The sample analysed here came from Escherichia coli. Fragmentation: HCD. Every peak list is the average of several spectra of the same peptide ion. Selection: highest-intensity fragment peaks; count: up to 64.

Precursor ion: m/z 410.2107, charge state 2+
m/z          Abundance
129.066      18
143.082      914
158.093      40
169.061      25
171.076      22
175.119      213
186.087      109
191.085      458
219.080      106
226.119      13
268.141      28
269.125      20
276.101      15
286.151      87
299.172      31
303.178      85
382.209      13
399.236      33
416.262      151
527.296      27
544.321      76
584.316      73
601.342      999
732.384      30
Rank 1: SMGQIQR (50%); else SMGQLQR (50%)
Fragment matches (first sequence): y1-NH3 (158.093), y1 (175.119), int(GQ) (186.087), a2 (191.085), b2 (219.080), b3 (276.101), y2-NH3 (286.151), int(GQI) (299.172), y2 (303.178), y3-NH3 (399.236), y3 (416.262), y4-NH3 (527.296), y4 (544.321), y5-NH3 (584.316), y5 (601.342), y6 (732.384)